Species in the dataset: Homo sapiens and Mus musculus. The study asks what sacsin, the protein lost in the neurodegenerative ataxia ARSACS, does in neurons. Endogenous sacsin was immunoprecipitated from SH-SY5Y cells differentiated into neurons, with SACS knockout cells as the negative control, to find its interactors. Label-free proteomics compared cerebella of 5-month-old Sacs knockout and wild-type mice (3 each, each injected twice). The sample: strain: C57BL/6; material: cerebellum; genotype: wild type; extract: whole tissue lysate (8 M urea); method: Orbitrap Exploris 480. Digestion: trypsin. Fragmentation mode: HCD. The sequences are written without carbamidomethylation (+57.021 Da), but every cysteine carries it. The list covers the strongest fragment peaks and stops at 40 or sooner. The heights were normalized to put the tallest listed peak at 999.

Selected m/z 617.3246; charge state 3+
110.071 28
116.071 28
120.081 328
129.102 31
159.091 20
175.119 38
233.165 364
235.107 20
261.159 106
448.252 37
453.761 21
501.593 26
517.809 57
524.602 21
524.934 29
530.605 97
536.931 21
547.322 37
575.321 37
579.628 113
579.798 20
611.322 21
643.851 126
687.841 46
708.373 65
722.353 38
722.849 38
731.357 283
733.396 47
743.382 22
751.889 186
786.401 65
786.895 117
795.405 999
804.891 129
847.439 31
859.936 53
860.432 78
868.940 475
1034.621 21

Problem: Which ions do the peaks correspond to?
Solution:
517.809 → y8(2+)
575.321 → y9(2+) +D
643.851 → y10(2+) +H
708.373 → y11(2+) +E
751.889 → y12(2+) +S
501.593 → y12(3+)
795.405 → y13(2+) +S
530.605 → y13(3+)
868.940 → y14(2+) +F
579.628 → y14(3+)
261.159 → b2 +IF
129.102 → y1-H2O
743.382 → y12-NH3(2+)
786.401 → y13-H2O(2+)
786.895 → y13-NH3(2+)
859.936 → y14-H2O(2+)
860.432 → y14-NH3(2+)
233.165 → a2
611.322 → p-H2O(3+)
235.107 → internal FS
110.071 → Imm-H
120.081 → Imm-F

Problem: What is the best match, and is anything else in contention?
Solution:
  IFSSEHDIFRESVRK (prob. 99%)